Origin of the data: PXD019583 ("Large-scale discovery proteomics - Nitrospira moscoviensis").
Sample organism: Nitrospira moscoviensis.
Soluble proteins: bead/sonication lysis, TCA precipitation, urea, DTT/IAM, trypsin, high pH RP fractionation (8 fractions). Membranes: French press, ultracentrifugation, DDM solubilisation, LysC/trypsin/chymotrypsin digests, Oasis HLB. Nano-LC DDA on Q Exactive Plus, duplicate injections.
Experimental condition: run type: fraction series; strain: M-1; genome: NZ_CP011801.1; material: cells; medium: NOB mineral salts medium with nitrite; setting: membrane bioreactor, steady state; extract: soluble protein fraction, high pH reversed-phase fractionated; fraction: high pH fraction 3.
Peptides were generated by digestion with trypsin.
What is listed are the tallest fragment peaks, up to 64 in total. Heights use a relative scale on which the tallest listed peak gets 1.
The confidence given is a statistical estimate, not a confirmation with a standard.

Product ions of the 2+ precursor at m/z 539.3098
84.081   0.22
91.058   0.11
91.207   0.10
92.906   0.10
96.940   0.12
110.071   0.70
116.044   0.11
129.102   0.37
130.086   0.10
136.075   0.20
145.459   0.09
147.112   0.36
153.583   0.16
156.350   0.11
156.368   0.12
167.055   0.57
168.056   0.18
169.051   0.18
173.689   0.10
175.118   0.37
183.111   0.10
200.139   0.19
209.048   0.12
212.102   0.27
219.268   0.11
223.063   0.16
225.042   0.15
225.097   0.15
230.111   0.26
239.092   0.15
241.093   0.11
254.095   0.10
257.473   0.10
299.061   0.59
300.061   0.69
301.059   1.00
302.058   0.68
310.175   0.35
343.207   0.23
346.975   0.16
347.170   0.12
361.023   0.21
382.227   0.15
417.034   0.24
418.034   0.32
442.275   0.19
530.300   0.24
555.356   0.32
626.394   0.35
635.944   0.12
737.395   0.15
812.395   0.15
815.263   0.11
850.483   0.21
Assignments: 110.071 is imm(H), 175.118 is y1, 200.139 is a2, 343.207 is y3, 382.227 is y7^2, 442.275 is y4, 530.300 is p-H2O^2, 555.356 is y5, 626.394 is y6, 850.483 is y8
Candidate: QVSHAIVPAR
Probability: 0.99
PTMs: none
Theoretical neutral mass: 1076.6091 Da
Mass error: -3.7 ppm
Share of listed intensity explained: 23%
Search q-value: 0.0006
Neutral mass: 1076.605 Da
Order not fixed by the main ion series: Q1-V2, P8-A9